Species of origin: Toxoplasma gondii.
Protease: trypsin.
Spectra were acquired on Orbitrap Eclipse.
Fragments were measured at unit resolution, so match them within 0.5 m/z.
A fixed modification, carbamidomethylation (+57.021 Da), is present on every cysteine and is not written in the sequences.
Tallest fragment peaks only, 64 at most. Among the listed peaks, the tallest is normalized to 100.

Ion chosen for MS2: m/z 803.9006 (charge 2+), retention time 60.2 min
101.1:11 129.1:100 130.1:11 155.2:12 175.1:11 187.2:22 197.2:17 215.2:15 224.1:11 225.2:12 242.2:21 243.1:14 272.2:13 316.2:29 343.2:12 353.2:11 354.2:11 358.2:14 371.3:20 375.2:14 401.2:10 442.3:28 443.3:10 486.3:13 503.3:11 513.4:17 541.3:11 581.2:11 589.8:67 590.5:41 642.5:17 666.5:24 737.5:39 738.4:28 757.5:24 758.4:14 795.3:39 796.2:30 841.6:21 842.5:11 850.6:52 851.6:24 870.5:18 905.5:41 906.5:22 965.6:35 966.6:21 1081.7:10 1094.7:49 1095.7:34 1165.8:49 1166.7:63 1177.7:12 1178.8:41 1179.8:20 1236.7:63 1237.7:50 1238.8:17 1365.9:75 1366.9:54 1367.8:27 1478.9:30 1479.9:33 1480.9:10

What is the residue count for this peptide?
Peptide length = 15 residues.

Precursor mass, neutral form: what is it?
1605.787 Da, which is the difference m/z − 1.00728 multiplied by 2.

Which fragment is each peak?
1165.8: y11, 905.5: y9, 737.5: y7, 795.3: precursor-H2O²⁺, 442.3: b4, 187.2: a2, 906.5: y9 iso1, 870.5: b8, 197.2: b2-H2O, 215.2: b2, 343.2: b3, 175.1: y1, 581.2: y5, 443.3: b4 iso1

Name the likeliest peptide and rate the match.
TLQVM[Oxidation]IPAGVSDGM[Oxidation]R (confidence 99%)

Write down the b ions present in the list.
b2, b3, b4 and b8.

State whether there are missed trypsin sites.
No missed cleavages.

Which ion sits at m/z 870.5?
The signal at m/z 870.5 corresponds to b8, namely the first 8 residues (TLQVMIPA), charge 1+.